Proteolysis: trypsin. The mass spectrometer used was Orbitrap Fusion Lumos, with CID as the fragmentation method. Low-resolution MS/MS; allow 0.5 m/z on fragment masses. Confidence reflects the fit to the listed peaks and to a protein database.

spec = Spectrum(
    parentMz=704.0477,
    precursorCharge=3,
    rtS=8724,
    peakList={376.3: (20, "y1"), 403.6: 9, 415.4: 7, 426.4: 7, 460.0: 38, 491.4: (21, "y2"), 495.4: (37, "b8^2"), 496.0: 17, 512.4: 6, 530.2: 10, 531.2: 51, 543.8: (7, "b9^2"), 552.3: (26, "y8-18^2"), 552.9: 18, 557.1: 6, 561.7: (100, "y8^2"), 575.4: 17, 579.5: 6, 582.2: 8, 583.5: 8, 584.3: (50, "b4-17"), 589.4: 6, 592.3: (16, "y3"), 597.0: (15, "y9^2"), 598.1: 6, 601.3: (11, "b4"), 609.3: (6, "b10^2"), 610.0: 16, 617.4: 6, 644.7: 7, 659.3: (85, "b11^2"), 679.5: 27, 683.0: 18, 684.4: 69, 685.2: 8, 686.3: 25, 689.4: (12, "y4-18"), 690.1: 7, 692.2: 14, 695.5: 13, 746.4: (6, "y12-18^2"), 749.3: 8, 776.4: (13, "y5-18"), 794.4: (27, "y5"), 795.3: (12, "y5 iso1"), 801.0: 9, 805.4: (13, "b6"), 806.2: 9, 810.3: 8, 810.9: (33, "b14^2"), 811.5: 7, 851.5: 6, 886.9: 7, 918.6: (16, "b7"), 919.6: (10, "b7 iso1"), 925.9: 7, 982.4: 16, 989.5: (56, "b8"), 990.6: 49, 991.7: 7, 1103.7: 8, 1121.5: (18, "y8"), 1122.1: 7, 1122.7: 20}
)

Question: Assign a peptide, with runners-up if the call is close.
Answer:
1. [+229.1629]-GNSIFGLAPMVSDTDK[+229.1629] - 99%

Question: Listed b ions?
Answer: b4, b6, b7, b8, b9, b10, b11 and b14.

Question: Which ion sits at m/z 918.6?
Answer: It is b7 at m/z 918.6: the first 7 residues (GNSIFGL), charge 1+.

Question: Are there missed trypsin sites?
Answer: Zero.